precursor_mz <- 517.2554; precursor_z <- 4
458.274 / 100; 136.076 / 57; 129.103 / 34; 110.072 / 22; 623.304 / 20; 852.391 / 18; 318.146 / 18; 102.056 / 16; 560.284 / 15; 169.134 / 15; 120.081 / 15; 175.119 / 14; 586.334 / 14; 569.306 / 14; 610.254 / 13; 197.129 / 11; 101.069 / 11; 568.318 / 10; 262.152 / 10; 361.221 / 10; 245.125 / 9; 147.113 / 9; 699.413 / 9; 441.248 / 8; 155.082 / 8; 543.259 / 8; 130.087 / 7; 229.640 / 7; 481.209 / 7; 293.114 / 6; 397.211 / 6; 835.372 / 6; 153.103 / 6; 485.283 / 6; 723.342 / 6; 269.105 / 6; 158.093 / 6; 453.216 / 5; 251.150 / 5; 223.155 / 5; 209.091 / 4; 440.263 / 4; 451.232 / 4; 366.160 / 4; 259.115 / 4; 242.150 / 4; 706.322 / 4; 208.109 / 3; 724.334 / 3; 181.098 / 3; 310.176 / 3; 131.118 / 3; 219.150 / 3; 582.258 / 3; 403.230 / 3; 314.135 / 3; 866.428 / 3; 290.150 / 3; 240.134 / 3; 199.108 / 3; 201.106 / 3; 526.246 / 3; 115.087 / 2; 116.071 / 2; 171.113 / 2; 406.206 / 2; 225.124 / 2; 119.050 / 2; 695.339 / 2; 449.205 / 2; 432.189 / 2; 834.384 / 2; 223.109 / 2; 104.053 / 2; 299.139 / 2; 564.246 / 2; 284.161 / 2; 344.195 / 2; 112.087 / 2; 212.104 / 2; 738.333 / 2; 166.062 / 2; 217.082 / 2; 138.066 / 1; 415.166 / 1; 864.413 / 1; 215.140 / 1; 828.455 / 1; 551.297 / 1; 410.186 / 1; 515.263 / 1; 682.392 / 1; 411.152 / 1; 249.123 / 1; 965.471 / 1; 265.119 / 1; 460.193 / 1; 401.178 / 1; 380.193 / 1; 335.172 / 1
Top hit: TPMHLSEFEKKDPESYK
Conf.: very strong, 99%
PTMs: none; Chemical formula: C92H140N22O30S; Precursor mass error: +4.8 ppm; Cleavages seen: 7 of 16; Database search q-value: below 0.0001; Source protein: Pyruvate, phosphate dikinase (ppdK, A0A0B7GVS2)
Identified fragments:
- y1, 147.113
- y2, 310.176
- y3, 397.211
- y5, 623.304
- y6, 738.333
- y7, 866.428
- b2, 199.108
- y1-H2O, 129.103
- y1-NH3, 130.087
- b2-H2O, 181.098
- a2, 171.113
- internal-PES, 314.135
- internal-PMH, 366.160
- imm E, 102.056
- imm M, 104.053
- imm H, 110.072
- imm F, 120.081
- imm Y, 136.076

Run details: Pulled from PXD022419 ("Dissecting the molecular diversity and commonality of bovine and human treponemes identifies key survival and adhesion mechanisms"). Cell pellets lysed in SDS/DTT with heating and sonication, FASP digestion with trypsin, desalted; nanoLC on a 50 cm C18 column with a 90 min gradient; Q Exactive data-dependent top-10 HCD. The sample: material: cell pellet. The protein sample was treated with trypsin for digestion. MS instrument: Q Exactive.